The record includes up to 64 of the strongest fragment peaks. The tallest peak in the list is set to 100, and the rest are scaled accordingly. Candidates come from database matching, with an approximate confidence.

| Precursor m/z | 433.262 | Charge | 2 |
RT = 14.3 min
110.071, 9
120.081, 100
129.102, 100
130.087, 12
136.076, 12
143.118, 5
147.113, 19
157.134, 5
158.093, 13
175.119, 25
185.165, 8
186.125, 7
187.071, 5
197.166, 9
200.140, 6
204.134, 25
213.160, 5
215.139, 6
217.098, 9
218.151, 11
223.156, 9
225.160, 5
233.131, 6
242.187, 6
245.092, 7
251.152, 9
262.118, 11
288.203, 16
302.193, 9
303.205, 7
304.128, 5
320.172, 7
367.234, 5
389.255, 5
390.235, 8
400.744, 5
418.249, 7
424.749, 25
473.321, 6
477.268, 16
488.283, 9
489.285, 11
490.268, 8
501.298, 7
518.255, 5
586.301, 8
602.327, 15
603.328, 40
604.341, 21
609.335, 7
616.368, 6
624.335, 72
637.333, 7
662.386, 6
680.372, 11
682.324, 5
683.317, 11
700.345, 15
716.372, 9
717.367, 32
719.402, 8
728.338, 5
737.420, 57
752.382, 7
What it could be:
* KLFSSVGK - 0.99
Intensity explained: 51%
Bonds covered: 7 of 7
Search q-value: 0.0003
Residues whose order the peaks leave open: none
Interpreted peaks: {"y1 +K": 147.113, "y2 +G": 204.134, "y3 +V": 303.205, "y4 +S": 390.235, "y5 +S": 477.268, "y6 +F": 624.335, "y7 +L": 737.420, "b2 +KL": 242.187, "b3 +F": 389.255, "b6 +SSV": 662.386, "b7 +G": 719.402, "y1-H2O": 129.102, "y1-NH3": 130.087, "y2-H2O": 186.125, "b2-NH3": 225.160, "prec-NH3^2": 424.749, "immonium F": 120.081}

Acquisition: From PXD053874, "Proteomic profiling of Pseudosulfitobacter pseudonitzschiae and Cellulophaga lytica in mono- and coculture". Species listed for the study: Cellulophaga lytica and Pseudosulfitobacter pseudonitzschiae. Sample details: material: cells from agar colonies; medium: RMAR agar (1.2% agar). Enzyme used for proteolysis: trypsin. The instrument was Orbitrap Exploris 480, and the fragmentation method was HCD.